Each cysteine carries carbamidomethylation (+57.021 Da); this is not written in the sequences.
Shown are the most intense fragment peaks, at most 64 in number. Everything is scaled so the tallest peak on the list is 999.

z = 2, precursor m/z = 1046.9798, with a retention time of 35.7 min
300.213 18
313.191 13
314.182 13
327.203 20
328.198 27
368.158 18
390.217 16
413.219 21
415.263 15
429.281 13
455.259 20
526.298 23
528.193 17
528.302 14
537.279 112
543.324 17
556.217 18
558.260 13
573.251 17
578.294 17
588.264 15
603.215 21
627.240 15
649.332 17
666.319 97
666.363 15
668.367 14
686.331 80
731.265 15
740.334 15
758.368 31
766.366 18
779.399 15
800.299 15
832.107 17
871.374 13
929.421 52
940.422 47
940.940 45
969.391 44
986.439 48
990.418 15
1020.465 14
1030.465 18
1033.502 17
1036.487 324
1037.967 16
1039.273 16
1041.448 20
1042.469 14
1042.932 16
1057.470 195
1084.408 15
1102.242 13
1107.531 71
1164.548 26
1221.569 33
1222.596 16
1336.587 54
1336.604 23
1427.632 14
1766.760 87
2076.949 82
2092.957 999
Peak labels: 327.203 is b3 | 390.217 is y3 | 455.259 is b4 | 526.298 is b5 | 537.279 is y4 | 666.319 is y5 | 686.331 is b6 | 740.334 is b7-17 | 779.399 is y6 | 929.421 is b9 | 940.422 is y17^2 | 969.391 is b10-17 | 986.439 is b10 | 1036.487 is y8 | 1037.967 is prec-18^2 | 1057.470 is b11 | 1107.531 is y9 | 1164.548 is y10 | 1221.569 is y11 | 1336.587 is y12 | 1427.632 is b14 | 1766.760 is y16 | 2092.957 is prec
Potential peptides:
1) NVIQACADGGAPCIEFTNR	confident, 99%
Modifications: only the fixed ones
Elemental formula: C86H137N27O30S2
Theoretical neutral mass: 2091.9466 Da
Explained intensity: 75%
Bond coverage: 14 of 18
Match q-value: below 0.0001
Protein match: 4-hydroxy-2-oxoglutarate aldolase/2-dehydro-3-deoxyphosphogluconate aldolase (CCNA_01562, A0A0H3C6Y5)
Neutral mass: 2091.945 Da

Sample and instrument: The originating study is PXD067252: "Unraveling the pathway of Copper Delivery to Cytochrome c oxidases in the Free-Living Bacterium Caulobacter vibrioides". Sample from Caulobacter vibrioides NA1000. Conditions of this sample: strain: NA1000; material: whole cells. The proteins were cleaved with trypsin. MS used: timsTOF Pro.